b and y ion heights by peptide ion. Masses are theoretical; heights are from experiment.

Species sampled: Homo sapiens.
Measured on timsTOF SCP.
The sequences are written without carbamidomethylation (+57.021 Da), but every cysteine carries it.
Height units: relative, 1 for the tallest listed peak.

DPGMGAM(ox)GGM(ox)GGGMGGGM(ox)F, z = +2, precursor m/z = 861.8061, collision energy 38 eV
<peaks>
270.108 [0.41] b3
313.122 [0.78] y2
370.143 [0.49] y3
427.165 [0.34] y4
458.170 [0.63] b5
484.186 [0.61] y5
529.208 [0.58] b6
615.227 [0.58] y6
672.248 [0.61] y7
676.243 [1.00] b7
729.269 [0.78] y8
733.264 [0.79] b8
786.291 [0.91] y9
790.286 [0.93] b9
933.326 [0.68] y10
937.321 [0.55] b10
990.348 [0.55] y11
994.343 [0.25] b11
1194.405 [0.53] y13
1239.426 [0.25] b14
1353.469 [0.14] b16
</peaks>

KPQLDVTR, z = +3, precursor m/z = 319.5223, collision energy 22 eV
<peaks>
276.167 [0.56] y2
354.214 [0.79] b3
375.235 [0.71] y3
467.298 [1.00] b4
490.262 [0.50] y4
582.325 [0.56] b5
</peaks>

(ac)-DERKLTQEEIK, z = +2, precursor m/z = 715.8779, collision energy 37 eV
<peaks>
260.197 [1.00] y2
389.239 [0.89] y3
518.282 [0.45] y4
684.367 [0.42] b5
747.388 [0.62] y6
785.415 [0.42] b6
913.474 [0.70] b7
1042.516 [0.35] b8
1171.559 [0.29] b9
</peaks>

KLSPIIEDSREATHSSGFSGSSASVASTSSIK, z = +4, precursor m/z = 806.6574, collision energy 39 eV
<peaks>
329.218 [0.44] b3
434.261 [0.23] y4
535.309 [0.30] y5
539.355 [0.22] b5
622.341 [0.57] y6
693.378 [1.00] y7
792.446 [0.35] y8
879.478 [0.38] y9
896.509 [0.06] b8
904.961 [0.68] b17(2+)
950.515 [0.51] y10
1343.134 [0.57] y27(2+)
</peaks>

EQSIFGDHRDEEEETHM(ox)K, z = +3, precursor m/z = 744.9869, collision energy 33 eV
<peaks>
258.108 [0.57] b2
294.148 [0.41] y2
345.140 [0.48] b3
431.207 [0.58] y3
458.225 [0.17] b4
532.255 [0.73] y4
660.280 [0.53] y10(2+)
728.810 [0.47] y11(2+)
790.340 [0.44] y6
814.834 [1.00] y13(2+)
888.368 [0.74] y14(2+)
919.383 [0.60] y7
944.910 [0.87] y15(2+)
970.406 [0.59] b16(2+)
988.426 [0.82] y16(2+)
</peaks>

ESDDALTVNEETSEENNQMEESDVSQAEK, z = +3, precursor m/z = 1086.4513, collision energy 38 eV
<peaks>
347.193 [0.67] y3
475.251 [1.00] y4
562.283 [0.63] y5
631.257 [0.76] b6
661.352 [0.46] y6
732.305 [0.61] b7
747.822 [0.58] y13(2+)
776.378 [0.56] y7
804.844 [0.86] y14(2+)
831.373 [0.72] b8
863.411 [0.41] y8
992.453 [0.51] y9
1027.926 [0.81] y18(2+)
1074.459 [0.82] b10
1121.496 [0.32] y10
1252.536 [0.66] y11
1304.549 [0.37] b12
1314.048 [0.77] y23(2+)
1370.591 [0.26] y24(2+)
</peaks>

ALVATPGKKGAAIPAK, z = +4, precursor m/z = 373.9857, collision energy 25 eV
<peaks>
218.150 [0.46] y2
315.203 [0.28] y3
519.327 [1.00] y11(2+)
610.356 [0.38] b7
627.382 [0.98] y7
755.477 [0.39] y8
1037.647 [0.34] y11
</peaks>

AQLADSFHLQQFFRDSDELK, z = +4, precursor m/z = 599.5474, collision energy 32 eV
<peaks>
260.197 [0.47] y2
389.239 [0.55] y3
505.251 [0.81] y8(2+)
556.280 [0.78] b10(2+)
586.283 [0.45] b6
591.298 [0.31] y5
642.815 [1.00] y10(2+)
706.325 [0.35] y6
706.844 [0.74] y11(2+)
733.352 [0.85] b7
763.386 [0.27] y12(2+)
831.915 [0.62] y13(2+)
845.428 [0.40] b14(2+)
1006.479 [0.14] y16(2+)
1041.998 [0.65] y17(2+)
</peaks>

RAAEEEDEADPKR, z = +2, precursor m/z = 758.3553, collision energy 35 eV
<peaks>
400.267 [0.90] y3
428.225 [0.30] b4
715.373 [1.00] y6
801.337 [0.32] b7
1116.444 [0.47] b10
1341.592 [0.59] b12
</peaks>